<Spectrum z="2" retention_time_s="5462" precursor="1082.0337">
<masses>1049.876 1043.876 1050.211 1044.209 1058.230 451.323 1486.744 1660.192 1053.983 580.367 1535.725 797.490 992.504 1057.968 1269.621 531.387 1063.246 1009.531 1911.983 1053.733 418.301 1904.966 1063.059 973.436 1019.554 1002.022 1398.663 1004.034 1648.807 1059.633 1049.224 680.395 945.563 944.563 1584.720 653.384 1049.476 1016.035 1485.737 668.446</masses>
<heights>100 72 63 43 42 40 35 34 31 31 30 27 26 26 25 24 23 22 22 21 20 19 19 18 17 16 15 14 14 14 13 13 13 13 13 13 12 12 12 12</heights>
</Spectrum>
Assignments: b1 = 418.301 | y1 = 451.323 | b2 = 531.387 | y2 = 580.367 | b3 = 668.446 | b4 = 797.490 | b5 = 944.563 | b5 isotope = 945.563 | y6-H3PO4 = 992.504 | b10-H3PO4 = 1485.737
Shortlist: {"[TMTpro]-LIHEFES[Phospho]NNDEK[TMTpro]": "99%"}
Theoretical neutral mass: 2162.0542 Da
Intensity explained: 21%
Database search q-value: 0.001
From protein: Bromodomain protein, putative (PF3D7_1234100, Q8I581)
Location: 2312-2323
Protein's organism: Plasmodium falciparum
Precursor neutral mass: 2162.053 Da

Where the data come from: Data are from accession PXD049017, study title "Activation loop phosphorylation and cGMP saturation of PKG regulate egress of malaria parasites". The sample is from Plasmodium falciparum 3D7. Experimental condition: strain: 3D7; material: schizonts; treatment: compound 2 for 2 h then washout for 15 min; extract: phosphopeptides (SMOAC TiO2 and Fe-NTA), high pH reversed-phase fraction; tmt mix: PKG-GFP control, pkg T695A and pkg T695E lines (rapamycin treated), 3 biological x 2 technical replicates; fraction: 4. Digestion was done with trypsin. Fragmentation: CID; instrument: Orbitrap Eclipse.